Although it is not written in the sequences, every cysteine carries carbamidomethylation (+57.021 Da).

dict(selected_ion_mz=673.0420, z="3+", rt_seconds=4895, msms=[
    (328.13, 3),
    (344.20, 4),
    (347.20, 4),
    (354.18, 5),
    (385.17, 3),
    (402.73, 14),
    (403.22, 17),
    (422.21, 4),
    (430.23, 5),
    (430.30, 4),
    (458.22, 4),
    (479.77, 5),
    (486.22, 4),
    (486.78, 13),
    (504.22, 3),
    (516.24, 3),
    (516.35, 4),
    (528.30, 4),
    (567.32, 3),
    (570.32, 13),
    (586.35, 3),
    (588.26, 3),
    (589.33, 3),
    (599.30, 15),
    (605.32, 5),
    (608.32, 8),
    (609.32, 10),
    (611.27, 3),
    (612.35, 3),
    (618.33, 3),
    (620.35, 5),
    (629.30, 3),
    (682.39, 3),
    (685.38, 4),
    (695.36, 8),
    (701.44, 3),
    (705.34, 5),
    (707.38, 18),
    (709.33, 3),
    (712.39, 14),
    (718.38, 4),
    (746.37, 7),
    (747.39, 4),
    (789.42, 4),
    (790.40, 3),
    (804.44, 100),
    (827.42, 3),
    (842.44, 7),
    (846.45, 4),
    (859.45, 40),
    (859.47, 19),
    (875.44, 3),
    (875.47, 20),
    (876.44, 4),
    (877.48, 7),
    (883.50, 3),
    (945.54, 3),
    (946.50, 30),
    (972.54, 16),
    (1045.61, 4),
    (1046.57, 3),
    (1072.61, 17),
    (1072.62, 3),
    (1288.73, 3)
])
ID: ILEENIFIVAAPVFQSAR 0.99
Modifications: none
Formula: C94H149N23O26
Theoretical neutral mass: 2016.1044 Da
Precursor mass error: -0.1 ppm
Explained intensity: 54%
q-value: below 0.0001
Stretches of unproven order: I1-N5, F14-R18
Fragment matches: y7(2+) 402.73; int. LEEN 486.22; b5 599.30; y5 608.32; b6-NH3 695.36; y6 707.38; b6 712.39; y7 804.44; b7-NH3 842.44; b7 859.45; y8 875.47; y9 946.50; b8 972.54; y12-NH3 1288.73

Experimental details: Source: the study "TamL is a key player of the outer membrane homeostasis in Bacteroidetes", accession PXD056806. Derived from Flavobacterium johnsoniae. Recorded for this sample: medium: CYE medium. The protease used was trypsin. MS/MS acquired on timsTOF Pro.